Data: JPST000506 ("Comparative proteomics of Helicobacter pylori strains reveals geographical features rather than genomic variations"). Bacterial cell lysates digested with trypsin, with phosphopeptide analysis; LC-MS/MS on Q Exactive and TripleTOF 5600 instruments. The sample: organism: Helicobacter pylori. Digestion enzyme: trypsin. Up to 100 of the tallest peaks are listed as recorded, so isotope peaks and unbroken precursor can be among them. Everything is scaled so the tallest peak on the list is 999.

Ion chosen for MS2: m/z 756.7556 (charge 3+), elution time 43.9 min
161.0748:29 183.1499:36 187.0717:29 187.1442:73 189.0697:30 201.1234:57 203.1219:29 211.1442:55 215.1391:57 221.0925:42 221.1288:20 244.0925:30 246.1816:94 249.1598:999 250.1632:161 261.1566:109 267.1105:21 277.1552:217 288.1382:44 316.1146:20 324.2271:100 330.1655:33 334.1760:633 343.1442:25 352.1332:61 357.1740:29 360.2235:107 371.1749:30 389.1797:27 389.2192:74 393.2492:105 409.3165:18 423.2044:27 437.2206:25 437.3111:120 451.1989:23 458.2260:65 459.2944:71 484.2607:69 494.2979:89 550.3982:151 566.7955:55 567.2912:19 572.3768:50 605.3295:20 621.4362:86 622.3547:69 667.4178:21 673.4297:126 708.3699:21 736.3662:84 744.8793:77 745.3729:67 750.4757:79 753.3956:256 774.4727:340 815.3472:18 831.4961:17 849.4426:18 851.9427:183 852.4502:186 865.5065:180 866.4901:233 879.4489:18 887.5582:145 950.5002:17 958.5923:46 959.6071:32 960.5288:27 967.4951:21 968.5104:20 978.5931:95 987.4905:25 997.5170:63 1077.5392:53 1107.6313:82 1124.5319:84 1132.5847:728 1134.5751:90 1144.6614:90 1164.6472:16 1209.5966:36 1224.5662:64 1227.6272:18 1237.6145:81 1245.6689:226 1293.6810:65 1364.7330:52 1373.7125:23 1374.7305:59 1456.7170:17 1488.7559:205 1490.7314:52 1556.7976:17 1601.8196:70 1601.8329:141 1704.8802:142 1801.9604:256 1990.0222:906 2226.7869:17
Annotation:
| m/z | ion |
|---|---|
| 831.4961 | y7 |
| 960.5288 | y8 |
| 1488.7559 | y13 |
| 744.8793 | y13^2 |
| 1601.8329 | y14 |
| 211.1442 | b2 |
| 667.4178 | b6 |
| 736.3662 | y13-17^2 |
| 183.1499 | a2 |
Proposed sequence: IPMILVLGNEEVETEILSIR
P(correct): 0.90
Modifications: none | Chemical formula: C101H174N24O32S | Calculated monoisotopic mass: 2267.2447 Da | Precursor mass error: +0.1 ppm | Explained intensity: 6% | Backbone bonds with an ion: 5 of 19 | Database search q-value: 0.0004 | From protein: Threonine--tRNA ligase (thrS, P56071) | Protein positions: 565-584 | Precursor neutral mass: 2267.245 Da | Order not fixed by the main ion series: I1-P2, M3-V6, G8-V12, T14-R20